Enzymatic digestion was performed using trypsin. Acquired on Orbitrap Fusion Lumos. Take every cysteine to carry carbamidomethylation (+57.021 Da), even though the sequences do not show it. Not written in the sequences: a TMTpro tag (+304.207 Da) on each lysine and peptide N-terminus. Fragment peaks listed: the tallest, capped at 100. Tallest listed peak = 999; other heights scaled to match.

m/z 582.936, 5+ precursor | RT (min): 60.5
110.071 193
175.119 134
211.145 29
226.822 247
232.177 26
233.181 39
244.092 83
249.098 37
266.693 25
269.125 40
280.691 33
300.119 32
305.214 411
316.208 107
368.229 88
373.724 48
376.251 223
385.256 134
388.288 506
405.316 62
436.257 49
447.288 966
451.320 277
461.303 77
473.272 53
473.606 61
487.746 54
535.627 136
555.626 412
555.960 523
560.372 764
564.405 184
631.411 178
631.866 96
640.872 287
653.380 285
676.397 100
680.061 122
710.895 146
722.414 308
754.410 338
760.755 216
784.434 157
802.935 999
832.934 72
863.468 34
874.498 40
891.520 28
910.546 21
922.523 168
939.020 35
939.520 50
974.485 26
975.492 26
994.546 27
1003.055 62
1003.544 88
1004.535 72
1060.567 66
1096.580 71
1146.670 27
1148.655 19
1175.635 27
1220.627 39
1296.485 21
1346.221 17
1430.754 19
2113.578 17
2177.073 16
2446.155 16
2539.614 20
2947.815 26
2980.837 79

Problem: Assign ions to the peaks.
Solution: 110.07 (H immonium), 175.12 (y1), 211.15 (PL internal), 244.09 (ADG internal), 300.12 (PSD internal), 305.21 (tag ion), 368.23 (y3-NH3), 376.25 (b1), 385.26 (y3), 447.29 (b2), 535.63 (y14 3+), 560.37 (b3), 631.41 (b4), 653.38 (y11 2+), 676.40 (DGAK internal), 710.90 (y12 2+), 722.41 (y17 3+), 754.41 (y13 2+), 760.76 (b17 3+), 784.43 (y19 3+), 802.94 (y14 2+), 874.50 (b7), 922.52 (y8), 1175.64 (y10-NH3)

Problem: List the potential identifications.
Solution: AAIADGAKPSDLNRPGHVFPLR (prob. 99%)

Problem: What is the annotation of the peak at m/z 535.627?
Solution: m/z 535.627 represents y14 3+, namely the last 14 residues (PSDLNRPGHVFPLR), charge 3+.

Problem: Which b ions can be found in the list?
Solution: b1, b2, b3, b4, b7 and b17.

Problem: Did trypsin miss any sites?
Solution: The peptide contains none.